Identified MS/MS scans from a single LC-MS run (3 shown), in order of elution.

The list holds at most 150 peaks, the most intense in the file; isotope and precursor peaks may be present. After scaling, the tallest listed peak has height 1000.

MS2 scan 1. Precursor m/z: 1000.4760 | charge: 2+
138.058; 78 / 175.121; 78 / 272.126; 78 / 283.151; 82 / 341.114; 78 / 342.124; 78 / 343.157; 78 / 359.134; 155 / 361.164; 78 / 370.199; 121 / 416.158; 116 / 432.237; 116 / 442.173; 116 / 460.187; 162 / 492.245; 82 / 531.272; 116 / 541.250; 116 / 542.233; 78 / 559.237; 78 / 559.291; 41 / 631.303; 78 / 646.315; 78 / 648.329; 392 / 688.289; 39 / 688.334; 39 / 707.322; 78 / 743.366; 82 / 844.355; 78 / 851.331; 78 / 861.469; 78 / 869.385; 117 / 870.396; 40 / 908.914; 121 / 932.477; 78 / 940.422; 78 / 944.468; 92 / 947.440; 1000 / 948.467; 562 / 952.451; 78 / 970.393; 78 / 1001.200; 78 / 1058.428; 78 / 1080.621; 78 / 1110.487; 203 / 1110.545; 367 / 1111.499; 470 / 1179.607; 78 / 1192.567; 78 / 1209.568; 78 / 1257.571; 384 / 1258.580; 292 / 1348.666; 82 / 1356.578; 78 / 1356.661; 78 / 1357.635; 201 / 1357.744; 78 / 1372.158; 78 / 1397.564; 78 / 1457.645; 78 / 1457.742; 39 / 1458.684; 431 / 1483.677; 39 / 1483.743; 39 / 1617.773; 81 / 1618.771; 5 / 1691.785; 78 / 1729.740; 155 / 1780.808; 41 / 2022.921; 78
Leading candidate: AIPTC[Carbamidomethyl]TVFYPSDGVSTER 90%
Order taken from the database: A1-T6, P10-D12, G13-V14, S15-E17
Ion assignments: 175.121 (y1 +R) | 492.245 (y4 +STE) | 648.329 (y6 +GV) | 947.440 (y9 +PSD) | 1110.487 (y10 +Y) | 1257.571 (y11 +F) | 1356.661 (y12 +V) | 743.366 (b7) | 631.303 (y6-NH3) | 460.187 (PTC[Carbamidomethyl]T internal) | 1258.580 (y11 isotope)

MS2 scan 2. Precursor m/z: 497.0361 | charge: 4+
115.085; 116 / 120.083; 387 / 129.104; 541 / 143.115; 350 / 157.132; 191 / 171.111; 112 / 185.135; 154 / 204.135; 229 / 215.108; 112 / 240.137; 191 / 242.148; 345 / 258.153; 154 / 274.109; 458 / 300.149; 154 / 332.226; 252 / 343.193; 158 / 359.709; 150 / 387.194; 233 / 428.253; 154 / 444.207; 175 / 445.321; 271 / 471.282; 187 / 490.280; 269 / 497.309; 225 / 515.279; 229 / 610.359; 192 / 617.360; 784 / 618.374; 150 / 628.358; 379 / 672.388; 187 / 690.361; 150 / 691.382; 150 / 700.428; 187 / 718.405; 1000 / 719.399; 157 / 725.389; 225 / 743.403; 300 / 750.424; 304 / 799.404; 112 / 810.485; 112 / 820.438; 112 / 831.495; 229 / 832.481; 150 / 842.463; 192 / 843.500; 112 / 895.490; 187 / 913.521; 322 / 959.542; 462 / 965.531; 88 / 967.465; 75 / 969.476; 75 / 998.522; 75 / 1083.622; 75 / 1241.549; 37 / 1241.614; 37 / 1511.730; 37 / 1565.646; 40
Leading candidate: AVEKLSVDALGALTGDLKGK 99%
Order taken from the database: A1-V2, L5-S6, V7-D8, A9-L10, G15-D16, G19-K20
Ion assignments: 204.135 (y2 +GK) | 332.226 (y3 +K) | 445.321 (y4 +L) | 617.360 (y6 +GD) | 718.405 (y7 +T) | 359.709 (y7^2) | 831.495 (y8 +L) | 959.542 (y10 +GA) | 843.500 (y17^2) | 171.111 (b2 +AV) | 428.253 (b4 +EK) | 628.358 (b6 +LS) | 842.463 (b8 +VD) | 1083.622 (b11 +ALG) | 129.104 (y1-H2O) | 471.282 (y10-H2O^2) | 610.359 (b6-H2O) | 895.490 (b9-H2O) | 143.115 (a2) | 242.148 (ALG internal)

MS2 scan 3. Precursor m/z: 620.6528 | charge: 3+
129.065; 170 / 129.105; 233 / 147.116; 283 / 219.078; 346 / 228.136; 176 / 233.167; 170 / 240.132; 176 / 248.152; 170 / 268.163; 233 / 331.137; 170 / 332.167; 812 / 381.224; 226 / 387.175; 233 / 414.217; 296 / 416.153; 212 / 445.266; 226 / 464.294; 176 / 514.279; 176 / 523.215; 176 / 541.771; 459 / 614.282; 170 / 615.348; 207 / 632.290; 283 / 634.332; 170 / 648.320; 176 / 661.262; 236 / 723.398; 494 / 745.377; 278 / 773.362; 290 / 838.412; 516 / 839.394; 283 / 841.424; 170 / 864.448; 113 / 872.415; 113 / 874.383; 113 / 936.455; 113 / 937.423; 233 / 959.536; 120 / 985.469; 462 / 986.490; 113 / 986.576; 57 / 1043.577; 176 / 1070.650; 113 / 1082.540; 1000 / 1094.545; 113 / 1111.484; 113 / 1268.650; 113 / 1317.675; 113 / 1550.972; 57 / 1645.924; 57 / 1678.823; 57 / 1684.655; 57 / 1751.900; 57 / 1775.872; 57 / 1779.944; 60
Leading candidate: M[Oxidation]AILFSVPFDYHLYK 90%
Order taken from the database: M1-A2, L4-F5, S6-V7, Y11-Y14
Ion assignments: 147.116 (y1 +K) | 723.398 (y5) | 838.412 (y6 +D) | 985.469 (y7 +F) | 1082.540 (y8 +P) | 541.771 (y8^2) | 1268.650 (y10 +SV) | 219.078 (b2 +M[Oxidation]A) | 332.167 (b3 +I) | 615.348 (b6-CH4SO) | 414.217 (YHL internal) | 773.362 (PFDYHL internal)

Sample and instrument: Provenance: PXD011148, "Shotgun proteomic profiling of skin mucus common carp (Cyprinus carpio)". Taxonomy: Cyprinus carpio. The study examines how common carp skin mucus proteins change after exposure to the ciliate parasite Ichthyophthirius multifiliis. Fish were exposed by cohabitation with naturally infected gourami, and their skin mucus was sampled at 1 and 9 days post-exposure, alongside non-exposed controls (3 fish per group). Experimental condition: material: skin mucus; treatment: Ichthyophthirius multifiliis exposure by cohabitation; time: 9 days post-exposure; group: exposed 9 days. The digesting enzyme was trypsin. What were the spectra measured on? TripleTOF 5600.